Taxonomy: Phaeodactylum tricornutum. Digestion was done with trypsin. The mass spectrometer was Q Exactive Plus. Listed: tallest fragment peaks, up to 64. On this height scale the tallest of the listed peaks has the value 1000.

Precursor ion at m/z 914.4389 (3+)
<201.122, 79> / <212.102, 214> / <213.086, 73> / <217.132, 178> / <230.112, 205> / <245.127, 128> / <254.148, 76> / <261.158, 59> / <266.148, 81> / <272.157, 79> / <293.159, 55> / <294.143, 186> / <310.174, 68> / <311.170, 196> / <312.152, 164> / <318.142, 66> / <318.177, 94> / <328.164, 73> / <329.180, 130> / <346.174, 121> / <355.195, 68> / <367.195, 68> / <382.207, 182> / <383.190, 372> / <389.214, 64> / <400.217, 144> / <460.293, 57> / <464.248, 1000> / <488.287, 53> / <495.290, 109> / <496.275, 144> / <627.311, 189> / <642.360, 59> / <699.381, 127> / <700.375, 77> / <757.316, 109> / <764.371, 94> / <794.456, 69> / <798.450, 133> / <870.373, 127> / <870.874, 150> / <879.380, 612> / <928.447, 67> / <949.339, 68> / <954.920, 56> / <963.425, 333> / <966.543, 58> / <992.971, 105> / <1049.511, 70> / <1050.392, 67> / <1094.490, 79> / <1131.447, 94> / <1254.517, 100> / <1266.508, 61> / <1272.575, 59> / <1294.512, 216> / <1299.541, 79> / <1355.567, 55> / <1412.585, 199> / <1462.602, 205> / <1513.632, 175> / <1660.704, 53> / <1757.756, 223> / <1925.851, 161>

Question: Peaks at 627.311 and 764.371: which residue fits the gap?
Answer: Difference 137.060, in line with histidine (H) (residue mass 137.059).

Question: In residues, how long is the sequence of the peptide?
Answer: 25 residues in total.

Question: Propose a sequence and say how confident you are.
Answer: QTVALFGVPAPFTGTC[Carbamidomethyl]SNEHYPGYK
Match probability: 0.99

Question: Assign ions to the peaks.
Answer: internal TV = 201.12; b2-H2O+ = 212.10; b2-NH3+ = 213.09; internal PF-CO = 217.13; b2+ = 230.11; internal PF = 245.13; internal GVP = 254.15; internal LF = 261.16; internal PAP = 266.15; y2+ = 310.17; b3-H2O+ = 311.17; b3-NH3+ = 312.15; internal YPG = 318.14; internal LFG = 318.18; internal PFT-H2O = 328.16; b3+ = 329.18; internal PFT = 346.17; y3+ = 367.20; b4-H2O+ = 382.21; b4-NH3+ = 383.19; b4+ = 400.22; y4+ = 464.25; b5-H2O+ = 495.29; b5-NH3+ = 496.28; y5+ = 627.31; b6-H2O+ = 642.36; b7-H2O+ = 699.38; y13++ = 757.32; y6+ = 764.37; b8-H2O+ = 798.45; y15-H2O++ = 870.37; y15-NH3++ = 870.87; y15++ = 879.38; y17-NH3++ = 954.92; y17++ = 963.43; b10-H2O+ = 966.54; y9+ = 1094.49; y10+ = 1254.52; y11+ = 1355.57; y12+ = 1412.59; y13+ = 1513.63; y14+ = 1660.70; y15+ = 1757.76; y17+ = 1925.85